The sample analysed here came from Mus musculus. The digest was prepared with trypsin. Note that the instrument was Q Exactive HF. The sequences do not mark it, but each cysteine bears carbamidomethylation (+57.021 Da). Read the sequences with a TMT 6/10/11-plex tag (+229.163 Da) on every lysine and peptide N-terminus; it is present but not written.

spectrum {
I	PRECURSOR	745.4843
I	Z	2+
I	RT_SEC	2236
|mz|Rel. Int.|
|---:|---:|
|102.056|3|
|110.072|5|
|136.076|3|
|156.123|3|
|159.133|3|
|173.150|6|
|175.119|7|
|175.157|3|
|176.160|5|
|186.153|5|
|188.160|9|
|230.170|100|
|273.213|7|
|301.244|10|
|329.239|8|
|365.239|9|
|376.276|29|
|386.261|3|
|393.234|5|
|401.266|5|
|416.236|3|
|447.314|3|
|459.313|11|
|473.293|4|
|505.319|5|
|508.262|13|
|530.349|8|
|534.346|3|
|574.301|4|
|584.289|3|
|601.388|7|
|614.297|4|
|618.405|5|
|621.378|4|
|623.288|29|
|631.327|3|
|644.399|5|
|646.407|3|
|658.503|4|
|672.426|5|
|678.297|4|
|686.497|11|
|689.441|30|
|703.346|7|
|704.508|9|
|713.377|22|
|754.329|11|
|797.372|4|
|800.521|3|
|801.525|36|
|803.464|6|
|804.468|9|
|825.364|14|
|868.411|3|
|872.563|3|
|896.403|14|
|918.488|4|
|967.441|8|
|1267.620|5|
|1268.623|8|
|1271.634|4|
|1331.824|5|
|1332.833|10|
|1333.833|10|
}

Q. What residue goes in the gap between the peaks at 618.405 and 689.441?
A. Subtraction gives 71.036, which matches the residue mass of alanine (A) (71.037).

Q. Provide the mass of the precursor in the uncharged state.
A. Result 1488.954 Da; calc: (m/z − 1.00728) × 2.

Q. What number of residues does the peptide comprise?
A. 7 amino acid residues.

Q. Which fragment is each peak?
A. y1 +K (376.276); y2 +E (505.319); y3 +L (618.405); y4 +A (689.441); y5 +D (804.468); b1 +V (329.239); b2 +K (686.497); b3 +D (801.525); b4 +A (872.563); a1 (301.244); a2 (658.503); immonium E (102.056); whole tag (230.170)

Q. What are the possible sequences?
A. VKDALEK (confident)
Likely interfering peptide: YDDMAAAM(ox)K, 2+, precursor 745.38. Ions: b2 (508.262); b3 (623.288); b4 (754.329); b5 (825.364); b6 (896.403); b7 (967.441)